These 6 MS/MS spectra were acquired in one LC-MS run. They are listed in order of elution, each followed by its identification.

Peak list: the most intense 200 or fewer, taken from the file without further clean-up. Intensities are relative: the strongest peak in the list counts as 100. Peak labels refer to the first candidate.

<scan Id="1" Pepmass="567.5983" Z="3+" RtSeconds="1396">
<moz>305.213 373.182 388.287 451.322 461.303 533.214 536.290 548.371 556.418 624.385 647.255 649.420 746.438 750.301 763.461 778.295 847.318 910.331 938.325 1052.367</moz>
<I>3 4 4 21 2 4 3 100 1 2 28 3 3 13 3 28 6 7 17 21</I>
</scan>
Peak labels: 305.213 cleaved tag, 373.182 b_3, 451.322 y_1, 533.214 b_4, 548.371 y_2, 647.255 b_5, 649.420 y_3, 746.438 y_4-NH3, 750.301 a_6, 763.461 y_4, 778.295 b_6, 910.331 a_7, 938.325 b_7, 1052.367 b_8
Best hit: RSEC[+57.0215]NMC[+57.0215]NTPK[+304.2071], confident, 99%
Modifications: carbamidomethylation on C4, carbamidomethylation on C7 and a TMTpro tag on K11 | Chemical formula: C60[13C]7H114N20[15N]2O23S3 | Cleavages seen: 8 of 10 | Protein match: Zinc finger Ran-binding domain-containing protein 2 (ZRANB2, O95218) | Protein positions: 82-92 | Stretches of unproven order: R1-E3

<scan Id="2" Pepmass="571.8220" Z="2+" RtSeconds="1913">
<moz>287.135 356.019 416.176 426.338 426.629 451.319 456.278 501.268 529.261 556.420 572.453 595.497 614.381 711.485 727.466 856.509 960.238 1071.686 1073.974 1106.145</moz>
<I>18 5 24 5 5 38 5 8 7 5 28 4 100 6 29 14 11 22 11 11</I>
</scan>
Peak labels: 287.135 b_3, 416.176 b_4, 451.319 y_1, 501.268 a_5, 529.261 b_5, 614.381 y_2, 727.466 y_3, 856.509 y_4
Best hit: TGQEIYK[+304.2071], confident, 98%
Modifications: a TMTpro tag on K7 | Chemical formula: C45[13C]7H84N10[15N]2O16 | Cleavages seen: 4 of 6 | Protein match: Rab5 GDP/GTP exchange factor (RABGEF1, Q9UJ41) | Protein positions: 152-158 | Stretches of unproven order: T1-Q3

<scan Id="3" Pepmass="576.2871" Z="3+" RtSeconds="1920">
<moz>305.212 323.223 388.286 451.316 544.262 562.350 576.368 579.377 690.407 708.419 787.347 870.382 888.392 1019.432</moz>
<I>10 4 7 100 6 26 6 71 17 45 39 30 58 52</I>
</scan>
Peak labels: 305.212 cleaved tag, 451.316 y_1, 544.262 b_4, 562.350 y_2-NH3, 579.377 y_2, 690.407 y_3-H2O, 708.419 y_3, 787.347 b_6, 870.382 b_7-H2O, 888.392 b_7, 1019.432 b_8
Best hit: SRWNQDTMEQK[+304.2071], confident, 99%
Modifications: a TMTpro tag on K11 | Chemical formula: C66[13C]7H116N20[15N]2O24S | Cleavages seen: 6 of 10 | Protein match: Splicing factor 1 (SF1, Q15637) | Protein positions: 20-30 | Stretches of unproven order: S1-N4, Q5-D6

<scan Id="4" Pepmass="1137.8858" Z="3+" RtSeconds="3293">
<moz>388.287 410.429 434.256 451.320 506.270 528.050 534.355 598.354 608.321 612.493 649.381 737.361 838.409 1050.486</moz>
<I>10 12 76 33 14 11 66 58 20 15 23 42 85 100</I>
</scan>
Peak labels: 434.256 b_1, 451.320 y_1, 534.355 y_2-CH4SO, 598.354 y_2, 608.321 b_3, 649.381 y_3-CH4SO, 737.361 b_4, 838.409 b_5, 1050.486 b_7
Best hit: [+304.2071]-ESSETPDQFMTADETRNLQNVDM[+15.9949]K[+304.2071] via the M+1 peak, probable, 85%
Modifications: a TMTpro tag on the N-terminus, oxidation on M23 and a TMTpro tag on K24 | Chemical formula: C129[13C]14H230N34[15N]4O53S2 | Cleavages seen: 7 of 23 | Protein match: CD44 antigen (CD44, P16070) | Protein positions: 716-739 | Stretches of unproven order: P6-D7, Q8-D22

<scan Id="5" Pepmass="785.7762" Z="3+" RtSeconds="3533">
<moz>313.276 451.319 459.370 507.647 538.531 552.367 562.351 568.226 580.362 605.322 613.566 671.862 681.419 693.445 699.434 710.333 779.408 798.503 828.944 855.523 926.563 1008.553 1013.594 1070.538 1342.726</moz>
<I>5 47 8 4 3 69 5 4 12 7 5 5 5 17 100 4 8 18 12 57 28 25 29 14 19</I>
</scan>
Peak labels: 451.319 y_1, 552.367 y_2, 681.419 y_3-H2O, 699.434 y_3, 798.503 y_4, 855.523 y_5, 926.563 y_6, 1008.553 b_6, 1013.594 y_7
Best hit: [+304.2071]-RANNTFYGLSAGVFTK[+304.2071] via the M+1 peak, probable, 95%
Modifications: a TMTpro tag on the N-terminus and a TMTpro tag on K16 | Chemical formula: C95[13C]14H170N24[15N]4O29 | Cleavages seen: 8 of 15 | Protein match: Aldehyde dehydrogenase 1A1 (ALDH1A1, P00352) | Protein positions: 420-435 | Stretches of unproven order: R1-F6, Y7-L9

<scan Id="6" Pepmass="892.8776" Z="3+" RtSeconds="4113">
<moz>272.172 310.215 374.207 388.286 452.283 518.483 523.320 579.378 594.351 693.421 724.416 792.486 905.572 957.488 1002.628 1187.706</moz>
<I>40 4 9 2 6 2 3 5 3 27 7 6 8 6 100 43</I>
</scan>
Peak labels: 310.215 int(PLV), 374.207 int(PYL), 579.378 y_2, 594.351 b_9^2+, 693.421 y_3, 724.416 b_11^2+, 792.486 y_4, 905.572 y_5, 1002.628 y_6, 1187.706 b_9
Best hit: [+304.2071]-TRIAEVGGVPYLLPLVNQK[+304.2071] via the M+1 peak, probable, 90%
Modifications: a TMTpro tag on the N-terminus and a TMTpro tag on K19 | Chemical formula: C111[13C]14H209N27[15N]4O32 | Cleavages seen: 7 of 18 | Protein match: Ester hydrolase C11orf54 (C11orf54, Q9H0W9) | Protein positions: 57-75 | Stretches of unproven order: T1-V9, P10-Y11, Q18-K19

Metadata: The sample analysed here came from Homo sapiens. The study asks how cancer-associated fibroblasts make EML4-ALK-driven non-small cell lung cancer cells resistant to ALK kinase inhibitors. Cell-type-specific labelling with amino acid precursors (CTAP) was combined with TMTpro 16-plex expression proteomics to compare cancer cells in monoculture and in coculture with fibroblasts, treated with vehicle (DMSO) or an ALK inhibitor, with 4 replicates each. All runs here are high-pH fractions of one multiplexed pool. Experimental condition: run type: fraction series; extract: whole proteome (no phospho-enrichment); tmt channels: vehicle (DMSO) or ALK inhibitor (AL1), monoculture or coculture with fibroblasts, 4 replicates each; fraction: 04. Digestion protease: trypsin. Mass spectrometer used: Q Exactive.